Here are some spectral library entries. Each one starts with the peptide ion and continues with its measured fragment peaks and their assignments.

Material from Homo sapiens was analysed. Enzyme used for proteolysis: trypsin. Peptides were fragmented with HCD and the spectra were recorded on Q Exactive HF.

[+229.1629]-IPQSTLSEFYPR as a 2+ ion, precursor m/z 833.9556
110.072 6
115.087 6
120.081 6 F immonium
136.076 7 Y immonium
140.082 3
158.092 2 y(1)-NH3
173.150 5
175.119 6 y(1)
175.156 2
176.160 3
186.153 5
188.160 5
198.124 2
226.119 9
229.167 2
229.186 2
230.170 100 whole tag
230.176 9
248.181 5
248.187 3
255.145 9 y(2)-NH3
272.172 6 y(2)
313.151 4 int. PQS
315.259 26 a(1)
343.254 16 b(1)
364.150 2 int. SEF
376.276 4
384.297 2
396.188 3
582.304 7 y(4)
756.446 2 b(5)
798.378 2 y(6)
1085.604 2 b(8)
1099.543 4 y(9)
1307.647 3
1324.654 13 y(11)
1325.657 20 y(11) isotope
1509.774 2
1510.776 2
1512.788 2
Confidence: high

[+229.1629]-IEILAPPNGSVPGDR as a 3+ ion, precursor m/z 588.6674
115.087 6
120.081 15
136.076 19
158.093 5 y(1)-NH3
175.119 39 y(1)
212.103 12 int. PN
230.170 32 whole tag
269.124 8 int. PNG
270.108 7 int. PGD
287.135 6
309.156 6 int. PPN
315.259 10 a(1)
321.119 9
338.146 6
343.254 16 b(1)
356.156 6 int. PNGS
376.276 12
384.188 10
427.194 25 y(4)-NH3
444.220 46 y(4)
444.302 11 a(2)
449.722 6 y(9)++
472.297 100 b(2)
498.249 17 y(10)++
543.289 8 y(5)
557.386 17 a(3)
585.381 87 b(3)
630.321 7 y(6)
670.469 8 a(4)
673.372 7
687.342 24 y(7)
698.465 74 b(4)
742.393 6
760.404 8
769.502 37 b(5)
784.358 7 y(8)-NH3
801.384 31 y(8)
881.410 8 y(9)-NH3
898.437 37 y(9)
995.491 5 y(10)
Confidence: high

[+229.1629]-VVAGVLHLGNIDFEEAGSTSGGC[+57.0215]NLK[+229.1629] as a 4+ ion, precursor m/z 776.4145
110.072 65 H immonium
120.081 41 F immonium
133.043 12 C(cam) immonium
136.076 10
171.076 16
230.170 51 whole tag
230.177 12
248.181 9
275.081 9 int. C[+57.0215]N
277.118 8 int. FE
329.239 17 b(1)
376.276 100 y(1)
428.307 12 b(2)
453.292 47 b(7)++
489.360 39 y(2)
499.344 11 b(3)
509.834 19 b(8)++
538.345 16 b(9)++
556.366 22 b(4)
581.369 9
586.378 9 y(3)-NH3
595.367 48 b(10)++
603.403 35 y(3)
627.439 10 a(5)
637.911 10
642.383 8
651.909 25 b(11)++
655.434 52 b(5)
700.910 8 b(12)-NH3++
709.422 96 b(12)++
763.436 12 y(4)
768.518 84 b(6)
768.959 11
782.956 26 b(13)++
820.455 18 y(5)
847.478 31 b(14)++
877.477 30 y(6)
905.577 19 b(7)
911.999 19 b(15)++
964.508 19 y(7)
Confidence: high